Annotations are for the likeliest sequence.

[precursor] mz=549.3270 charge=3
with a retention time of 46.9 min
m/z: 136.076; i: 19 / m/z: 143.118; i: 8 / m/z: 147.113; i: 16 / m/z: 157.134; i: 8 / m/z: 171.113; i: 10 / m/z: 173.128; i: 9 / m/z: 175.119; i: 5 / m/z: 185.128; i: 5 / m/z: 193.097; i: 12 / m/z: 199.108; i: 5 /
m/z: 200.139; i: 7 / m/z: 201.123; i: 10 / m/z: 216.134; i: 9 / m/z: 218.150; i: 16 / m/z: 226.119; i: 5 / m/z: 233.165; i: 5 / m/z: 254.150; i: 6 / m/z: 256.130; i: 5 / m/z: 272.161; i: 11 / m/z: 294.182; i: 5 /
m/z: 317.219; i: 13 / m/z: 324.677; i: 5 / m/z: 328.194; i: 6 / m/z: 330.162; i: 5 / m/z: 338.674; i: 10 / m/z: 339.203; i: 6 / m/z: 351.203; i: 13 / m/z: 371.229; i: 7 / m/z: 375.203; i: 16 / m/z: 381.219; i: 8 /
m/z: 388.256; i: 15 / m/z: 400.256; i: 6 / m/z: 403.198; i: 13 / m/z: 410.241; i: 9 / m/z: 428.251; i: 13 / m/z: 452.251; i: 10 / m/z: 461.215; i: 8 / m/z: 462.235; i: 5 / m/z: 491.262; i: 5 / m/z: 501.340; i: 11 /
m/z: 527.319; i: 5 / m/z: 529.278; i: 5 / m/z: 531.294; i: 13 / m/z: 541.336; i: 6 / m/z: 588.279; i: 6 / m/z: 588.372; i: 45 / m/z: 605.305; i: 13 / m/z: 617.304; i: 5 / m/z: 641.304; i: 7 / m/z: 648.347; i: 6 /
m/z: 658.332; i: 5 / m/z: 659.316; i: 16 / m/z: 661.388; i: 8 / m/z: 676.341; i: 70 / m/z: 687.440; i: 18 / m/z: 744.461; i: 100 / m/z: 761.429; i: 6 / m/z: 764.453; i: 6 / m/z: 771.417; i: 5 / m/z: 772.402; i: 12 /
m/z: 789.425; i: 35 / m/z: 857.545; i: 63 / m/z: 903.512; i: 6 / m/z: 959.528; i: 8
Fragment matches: 147.113 (y1), 218.150 (y2), 317.219 (y3), 388.256 (y4), 501.340 (y5), 588.372 (y6), 687.440 (y7), 744.461 (y8), 857.545 (y9), 216.134 (b2), 491.262 (b5), 605.305 (b6), 676.341 (b7), 338.674 (b7²⁺), 789.425 (b8), 959.528 (b10), 200.139 (y2-H2O), 201.123 (y2-NH3), 371.229 (y4-NH3), 199.108 (b2-NH3), 403.198 (b4-NH3), 588.279 (b6-NH3), 658.332 (b7-H2O), 659.316 (b7-NH3), 330.162 (b7-NH3²⁺), 771.417 (b8-H2O), 772.402 (b8-NH3), 648.347 (a7), 761.429 (a8), 143.118 (LG-CO internal), 157.134 (AI-CO internal), 171.113 (LG internal), 185.128 (AI internal), 254.150 (SLA-H2O internal), 272.161 (SLA internal)
Sequence: SKFGANAILGVSLAVAK - near certain, 99%
Modifications: none | Formula: C75H128N20O21 | Precursor mass error: +1.7 ppm | Backbone bonds with an ion: 13 of 16 | Protein: Enolase (Eno, P15007) | Residues: 171-187 | Taxon: Drosophila melanogaster | Order not shown by the fragments: S1-K2, F3-A5

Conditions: Species of origin: Drosophila melanogaster. Experimental condition: material: ovary; genotype: transgenic Zucchini-TurboID; treatment: bait: Zucchini-TurboID; extract: streptavidin-enriched biotinylated peptides. Digestion enzyme: trypsin. Fragmentation by HCD; spectra measured on Orbitrap Eclipse.